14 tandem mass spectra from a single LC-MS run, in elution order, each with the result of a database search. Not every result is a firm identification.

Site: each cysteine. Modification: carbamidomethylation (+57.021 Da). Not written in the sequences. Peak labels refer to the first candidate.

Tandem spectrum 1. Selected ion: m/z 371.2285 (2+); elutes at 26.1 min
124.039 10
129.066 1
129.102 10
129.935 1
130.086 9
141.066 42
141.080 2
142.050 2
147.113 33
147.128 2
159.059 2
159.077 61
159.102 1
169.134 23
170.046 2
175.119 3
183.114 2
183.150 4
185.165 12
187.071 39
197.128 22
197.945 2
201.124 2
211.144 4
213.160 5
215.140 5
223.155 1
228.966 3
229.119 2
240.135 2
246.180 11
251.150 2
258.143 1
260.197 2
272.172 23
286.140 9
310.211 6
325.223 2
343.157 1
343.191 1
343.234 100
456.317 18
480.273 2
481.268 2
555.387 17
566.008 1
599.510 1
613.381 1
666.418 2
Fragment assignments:
- y1+, 147.113
- y2+, 246.180
- y3+, 343.234
- y4+, 456.317
- y5+, 555.387
- b2+, 187.071
- b3+, 286.140
- y1-H2O+, 129.102
- y1-NH3+, 130.086
- y3-H2O+, 325.223
- y6-H2O+, 666.418
- a2+, 159.077
- a3+, 258.143
- int PV-CO, 169.134
- int IP-CO, 183.150
- int VI-CO, 185.165
- int PV, 197.128
- int EV-CO, 201.124
- int IP, 211.144
- int VI, 213.160
- int EV, 229.119
- int VIP, 310.211
Peptide call: GEVIPVK - highly likely
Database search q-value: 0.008

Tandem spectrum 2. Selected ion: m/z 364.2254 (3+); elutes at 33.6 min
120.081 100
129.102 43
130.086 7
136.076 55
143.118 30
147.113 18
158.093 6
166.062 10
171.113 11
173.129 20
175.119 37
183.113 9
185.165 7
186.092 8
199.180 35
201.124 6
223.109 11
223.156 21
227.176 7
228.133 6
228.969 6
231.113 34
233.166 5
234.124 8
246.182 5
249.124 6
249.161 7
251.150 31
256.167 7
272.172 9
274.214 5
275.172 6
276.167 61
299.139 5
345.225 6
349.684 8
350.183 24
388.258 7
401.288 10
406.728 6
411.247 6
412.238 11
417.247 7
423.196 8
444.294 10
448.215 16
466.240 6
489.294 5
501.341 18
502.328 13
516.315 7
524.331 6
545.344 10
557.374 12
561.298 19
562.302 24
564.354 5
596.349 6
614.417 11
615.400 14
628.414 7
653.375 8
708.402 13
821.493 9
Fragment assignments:
- y1+, 147.113
- y2+, 246.182
- y5+, 545.344
- y6+, 708.402
- y7+, 821.493
- y7++, 411.247
- y1-NH3+, 130.086
- a2+, 129.102
- imm Y, 136.076
Peptide call: GVIIYNKGVK - more likely than not

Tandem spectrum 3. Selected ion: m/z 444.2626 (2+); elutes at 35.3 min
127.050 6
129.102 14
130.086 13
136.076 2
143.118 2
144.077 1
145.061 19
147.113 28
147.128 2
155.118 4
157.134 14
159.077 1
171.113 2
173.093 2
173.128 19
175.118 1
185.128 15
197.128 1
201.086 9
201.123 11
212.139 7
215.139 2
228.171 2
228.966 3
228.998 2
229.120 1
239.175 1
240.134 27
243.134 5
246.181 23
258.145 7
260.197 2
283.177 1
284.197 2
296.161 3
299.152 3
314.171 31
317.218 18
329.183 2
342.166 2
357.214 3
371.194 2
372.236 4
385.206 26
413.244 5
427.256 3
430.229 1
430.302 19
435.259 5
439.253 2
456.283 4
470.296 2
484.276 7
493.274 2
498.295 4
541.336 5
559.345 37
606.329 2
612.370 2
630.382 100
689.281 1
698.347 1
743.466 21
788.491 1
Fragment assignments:
- y1+, 147.113
- y2+, 246.181
- y3+, 317.218
- y4+, 430.302
- y5+, 559.345
- y6+, 630.382
- y7+, 743.466
- y7++, 372.236
- b2+, 145.061
- b3+, 258.145
- b4+, 329.183
- y1-H2O+, 129.102
- y1-NH3+, 130.086
- y2-H2O+, 228.171
- y5-H2O+, 541.336
- y6-H2O+, 612.370
- b2-H2O+, 127.050
- b3-H2O+, 240.134
- precursor-H2O++, 435.259
- int AV-CO, 143.118
- int LA-CO, 157.134
- int AV, 171.113
- int AE-CO, 173.093
- int SL-CO, 173.128
- int LA, 185.128
- int AE, 201.086
- int SL, 201.123
- int EL-CO, 215.139
- int EL, 243.134
- int LAV, 284.197
- int LAE-H2O, 296.161
- int LAE, 314.171
- int AELA, 385.206
- int LAEL, 427.256
Peptide call: GSLAELAVK - almost certain
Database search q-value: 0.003

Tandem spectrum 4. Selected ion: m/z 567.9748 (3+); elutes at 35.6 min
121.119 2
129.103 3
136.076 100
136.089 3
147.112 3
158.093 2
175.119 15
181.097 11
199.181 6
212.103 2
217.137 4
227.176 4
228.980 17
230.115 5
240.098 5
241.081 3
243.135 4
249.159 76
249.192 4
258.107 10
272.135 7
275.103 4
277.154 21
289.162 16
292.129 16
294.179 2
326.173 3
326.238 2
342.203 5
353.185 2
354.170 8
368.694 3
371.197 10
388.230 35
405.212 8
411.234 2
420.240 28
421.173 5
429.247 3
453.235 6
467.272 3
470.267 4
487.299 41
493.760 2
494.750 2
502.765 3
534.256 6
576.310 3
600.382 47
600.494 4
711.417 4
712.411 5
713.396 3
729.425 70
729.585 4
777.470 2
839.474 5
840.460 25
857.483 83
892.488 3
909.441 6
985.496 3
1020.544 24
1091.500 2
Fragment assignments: none made
Peptide call: unidentified

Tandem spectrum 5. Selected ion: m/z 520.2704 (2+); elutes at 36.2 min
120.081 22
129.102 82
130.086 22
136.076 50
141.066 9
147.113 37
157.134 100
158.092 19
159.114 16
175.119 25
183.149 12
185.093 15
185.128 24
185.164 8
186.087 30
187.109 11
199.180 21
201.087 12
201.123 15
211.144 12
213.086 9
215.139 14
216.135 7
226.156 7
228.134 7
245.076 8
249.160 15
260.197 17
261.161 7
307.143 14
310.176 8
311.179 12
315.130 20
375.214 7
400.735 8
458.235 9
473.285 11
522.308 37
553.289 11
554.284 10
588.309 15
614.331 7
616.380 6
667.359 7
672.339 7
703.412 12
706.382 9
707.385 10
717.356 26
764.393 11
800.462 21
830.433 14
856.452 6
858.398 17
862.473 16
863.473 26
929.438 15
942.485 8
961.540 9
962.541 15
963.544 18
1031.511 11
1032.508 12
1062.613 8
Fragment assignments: none made
Peptide call: no confident match

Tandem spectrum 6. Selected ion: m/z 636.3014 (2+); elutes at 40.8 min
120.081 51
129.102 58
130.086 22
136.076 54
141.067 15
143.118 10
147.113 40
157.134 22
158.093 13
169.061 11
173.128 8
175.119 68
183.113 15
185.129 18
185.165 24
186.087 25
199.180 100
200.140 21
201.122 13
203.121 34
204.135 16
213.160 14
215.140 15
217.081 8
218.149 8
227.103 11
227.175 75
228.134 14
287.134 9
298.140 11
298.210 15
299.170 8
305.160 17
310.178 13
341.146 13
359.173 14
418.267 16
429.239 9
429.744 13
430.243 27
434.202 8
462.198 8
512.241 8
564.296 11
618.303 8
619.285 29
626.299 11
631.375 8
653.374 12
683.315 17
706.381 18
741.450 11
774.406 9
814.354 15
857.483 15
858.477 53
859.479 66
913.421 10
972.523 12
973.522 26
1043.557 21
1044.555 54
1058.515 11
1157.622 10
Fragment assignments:
- y1+, 147.113
- y2+, 218.149
- y6+, 626.299
- y7+, 683.315
- y8+, 814.354
- y9+, 913.421
- b3+, 359.173
- y1-H2O+, 129.102
- y1-NH3+, 130.086
- y2-H2O+, 200.140
- y2-NH3+, 201.122
- a2+, 203.121
- imm Y, 136.076
Peptide call: MVQVMGGMGYAK - highly likely
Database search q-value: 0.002

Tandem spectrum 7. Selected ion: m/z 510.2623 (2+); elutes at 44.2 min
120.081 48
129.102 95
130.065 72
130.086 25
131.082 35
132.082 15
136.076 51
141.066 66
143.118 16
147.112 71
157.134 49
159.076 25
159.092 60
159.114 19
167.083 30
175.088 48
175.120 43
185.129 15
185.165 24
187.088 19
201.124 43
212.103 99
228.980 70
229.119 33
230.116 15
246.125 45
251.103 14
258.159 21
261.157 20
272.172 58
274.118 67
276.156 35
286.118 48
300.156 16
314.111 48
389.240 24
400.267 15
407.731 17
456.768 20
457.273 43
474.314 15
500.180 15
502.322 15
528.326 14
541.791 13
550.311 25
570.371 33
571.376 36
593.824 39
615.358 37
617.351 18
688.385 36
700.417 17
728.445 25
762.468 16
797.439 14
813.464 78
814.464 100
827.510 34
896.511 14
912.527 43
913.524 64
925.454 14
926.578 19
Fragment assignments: none made
Peptide call: unidentified

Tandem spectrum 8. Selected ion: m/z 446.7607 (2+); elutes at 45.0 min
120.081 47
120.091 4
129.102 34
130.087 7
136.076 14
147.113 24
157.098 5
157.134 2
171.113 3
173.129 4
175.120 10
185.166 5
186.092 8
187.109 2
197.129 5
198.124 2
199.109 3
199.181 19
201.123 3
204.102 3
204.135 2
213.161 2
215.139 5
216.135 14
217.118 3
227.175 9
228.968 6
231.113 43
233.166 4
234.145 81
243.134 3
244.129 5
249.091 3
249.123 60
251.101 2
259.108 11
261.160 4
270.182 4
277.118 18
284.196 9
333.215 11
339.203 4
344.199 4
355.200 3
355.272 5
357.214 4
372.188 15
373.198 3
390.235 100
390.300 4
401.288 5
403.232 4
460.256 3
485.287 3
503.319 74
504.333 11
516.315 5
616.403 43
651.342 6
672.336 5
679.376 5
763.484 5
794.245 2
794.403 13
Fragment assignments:
- y1+, 147.113
- y2+, 234.145
- y3+, 333.215
- y4+, 390.235
- y5+, 503.319
- y6+, 616.403
- b2+, 277.118
- y1-H2O+, 129.102
- y1-NH3+, 130.087
- y2-H2O+, 216.135
- y2-NH3+, 217.118
- y4-NH3++, 187.109
- b2-H2O+, 259.108
- b3-H2O+, 372.188
- a2+, 249.123
- int GV, 157.098
- int LG, 171.113
- int LL-CO, 199.181
- int LL, 227.175
- int FL-CO, 233.166
- int GVS, 244.129
- int FL, 261.160
- int LGV, 270.182
- int LLG, 284.196
- int LGVS, 357.214
- imm F, 120.081
Peptide call: EFLLGVSK - almost certain
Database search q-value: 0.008

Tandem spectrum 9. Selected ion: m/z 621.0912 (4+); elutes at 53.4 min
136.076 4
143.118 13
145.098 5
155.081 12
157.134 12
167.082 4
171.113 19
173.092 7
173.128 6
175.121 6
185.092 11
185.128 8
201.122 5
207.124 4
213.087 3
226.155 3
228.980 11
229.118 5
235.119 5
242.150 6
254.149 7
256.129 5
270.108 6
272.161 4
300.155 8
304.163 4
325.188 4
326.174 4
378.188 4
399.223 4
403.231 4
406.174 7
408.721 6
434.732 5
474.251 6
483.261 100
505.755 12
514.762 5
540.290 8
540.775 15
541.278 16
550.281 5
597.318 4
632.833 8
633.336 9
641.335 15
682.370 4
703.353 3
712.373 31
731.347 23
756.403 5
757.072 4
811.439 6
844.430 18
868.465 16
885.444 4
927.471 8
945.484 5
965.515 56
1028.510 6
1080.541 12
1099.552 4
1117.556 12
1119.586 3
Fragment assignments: none made
Peptide call: no reliable match

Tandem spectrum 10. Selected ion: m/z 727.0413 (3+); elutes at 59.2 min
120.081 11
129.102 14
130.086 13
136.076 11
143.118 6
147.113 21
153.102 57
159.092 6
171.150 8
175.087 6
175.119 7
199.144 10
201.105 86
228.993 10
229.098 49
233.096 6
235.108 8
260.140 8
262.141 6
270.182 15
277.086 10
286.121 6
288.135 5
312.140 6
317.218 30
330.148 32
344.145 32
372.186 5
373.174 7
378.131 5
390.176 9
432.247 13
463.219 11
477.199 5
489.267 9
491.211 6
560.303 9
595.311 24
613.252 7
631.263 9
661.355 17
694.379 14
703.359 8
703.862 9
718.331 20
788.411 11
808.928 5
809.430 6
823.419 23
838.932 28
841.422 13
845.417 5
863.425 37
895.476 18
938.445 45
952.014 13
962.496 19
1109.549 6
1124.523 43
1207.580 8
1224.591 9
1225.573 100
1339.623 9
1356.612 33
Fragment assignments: none made
Peptide call: no confident match

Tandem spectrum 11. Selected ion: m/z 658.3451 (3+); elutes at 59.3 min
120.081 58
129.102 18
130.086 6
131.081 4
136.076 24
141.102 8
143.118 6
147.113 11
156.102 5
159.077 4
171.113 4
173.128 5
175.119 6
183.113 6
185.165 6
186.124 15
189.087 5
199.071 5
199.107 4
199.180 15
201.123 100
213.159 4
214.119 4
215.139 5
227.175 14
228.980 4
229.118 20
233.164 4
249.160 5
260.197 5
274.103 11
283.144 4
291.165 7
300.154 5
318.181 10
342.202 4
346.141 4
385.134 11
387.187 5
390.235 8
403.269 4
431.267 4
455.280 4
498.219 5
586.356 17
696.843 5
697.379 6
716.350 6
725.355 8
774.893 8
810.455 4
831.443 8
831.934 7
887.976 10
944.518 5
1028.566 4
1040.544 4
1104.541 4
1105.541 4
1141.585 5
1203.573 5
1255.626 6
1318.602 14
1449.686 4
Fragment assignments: none made
Peptide call: unknown

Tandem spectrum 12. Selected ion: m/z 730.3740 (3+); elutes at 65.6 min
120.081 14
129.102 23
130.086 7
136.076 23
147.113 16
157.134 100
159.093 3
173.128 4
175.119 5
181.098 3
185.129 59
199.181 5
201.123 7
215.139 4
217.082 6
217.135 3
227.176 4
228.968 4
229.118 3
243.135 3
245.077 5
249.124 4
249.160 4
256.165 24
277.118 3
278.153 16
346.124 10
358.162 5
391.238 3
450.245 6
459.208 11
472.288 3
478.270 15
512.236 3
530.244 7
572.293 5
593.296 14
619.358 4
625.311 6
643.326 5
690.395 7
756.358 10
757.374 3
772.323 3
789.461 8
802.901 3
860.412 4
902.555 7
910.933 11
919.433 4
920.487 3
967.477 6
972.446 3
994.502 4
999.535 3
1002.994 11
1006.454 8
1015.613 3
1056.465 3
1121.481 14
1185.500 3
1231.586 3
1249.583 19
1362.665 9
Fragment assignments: none made
Peptide call: no reliable match

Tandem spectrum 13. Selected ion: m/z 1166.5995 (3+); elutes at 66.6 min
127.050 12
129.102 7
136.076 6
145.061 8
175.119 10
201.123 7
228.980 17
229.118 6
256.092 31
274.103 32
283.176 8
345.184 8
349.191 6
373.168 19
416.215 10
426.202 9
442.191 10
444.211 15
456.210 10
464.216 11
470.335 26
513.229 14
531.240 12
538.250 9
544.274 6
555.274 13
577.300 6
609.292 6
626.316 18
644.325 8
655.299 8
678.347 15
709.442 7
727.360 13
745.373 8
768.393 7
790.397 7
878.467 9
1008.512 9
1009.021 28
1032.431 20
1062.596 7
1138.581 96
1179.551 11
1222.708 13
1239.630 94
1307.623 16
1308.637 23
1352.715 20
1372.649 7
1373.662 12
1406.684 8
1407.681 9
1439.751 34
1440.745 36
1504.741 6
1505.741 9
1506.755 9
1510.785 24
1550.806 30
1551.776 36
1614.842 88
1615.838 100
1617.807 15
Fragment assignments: none made
Peptide call: no peptide assigned

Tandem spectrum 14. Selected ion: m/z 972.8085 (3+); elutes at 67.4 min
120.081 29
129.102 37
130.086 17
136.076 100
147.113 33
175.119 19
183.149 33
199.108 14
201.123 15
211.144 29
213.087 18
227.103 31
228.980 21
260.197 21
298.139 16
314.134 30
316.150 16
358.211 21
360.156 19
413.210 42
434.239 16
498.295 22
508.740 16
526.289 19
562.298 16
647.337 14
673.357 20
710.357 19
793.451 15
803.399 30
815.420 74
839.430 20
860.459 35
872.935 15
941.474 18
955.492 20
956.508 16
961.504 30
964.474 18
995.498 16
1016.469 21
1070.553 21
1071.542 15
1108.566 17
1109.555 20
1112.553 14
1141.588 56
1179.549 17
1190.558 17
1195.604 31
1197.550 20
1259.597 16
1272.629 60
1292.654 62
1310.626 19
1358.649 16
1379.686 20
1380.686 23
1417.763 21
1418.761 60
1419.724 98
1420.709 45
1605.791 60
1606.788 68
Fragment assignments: none made
Peptide call: unidentified

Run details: The protease used was trypsin. MS instrument: Orbitrap Exploris 480 | fragmentation: HCD.